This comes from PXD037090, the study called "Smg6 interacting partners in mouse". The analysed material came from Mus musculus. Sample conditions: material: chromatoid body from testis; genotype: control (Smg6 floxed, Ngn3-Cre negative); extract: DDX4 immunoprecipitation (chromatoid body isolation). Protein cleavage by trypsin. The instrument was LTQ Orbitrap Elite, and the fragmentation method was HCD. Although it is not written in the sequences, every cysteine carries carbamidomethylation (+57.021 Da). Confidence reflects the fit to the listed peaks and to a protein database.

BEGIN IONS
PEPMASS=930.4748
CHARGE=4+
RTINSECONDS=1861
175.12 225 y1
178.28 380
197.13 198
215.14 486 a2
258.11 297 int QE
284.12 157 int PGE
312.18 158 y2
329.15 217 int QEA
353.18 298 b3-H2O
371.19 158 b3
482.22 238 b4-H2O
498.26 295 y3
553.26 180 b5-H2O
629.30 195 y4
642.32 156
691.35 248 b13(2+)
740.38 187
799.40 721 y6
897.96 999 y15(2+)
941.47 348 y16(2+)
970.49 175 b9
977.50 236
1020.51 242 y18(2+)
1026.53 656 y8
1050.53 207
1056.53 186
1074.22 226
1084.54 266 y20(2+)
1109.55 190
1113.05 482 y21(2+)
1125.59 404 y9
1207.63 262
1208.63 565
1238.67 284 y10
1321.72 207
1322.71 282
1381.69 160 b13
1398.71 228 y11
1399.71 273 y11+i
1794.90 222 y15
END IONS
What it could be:
1. EIQEAAATRGPWALGGASASPGELCLVQVGLMWHR - almost certain, 99%
Modifications: only the fixed ones; Monoisotopic mass: 3717.8508 Da; Protein match: Tudor domain-containing protein 6 (Tdrd6, P61407); Protein positions: 49-83; Taxon: Mus musculus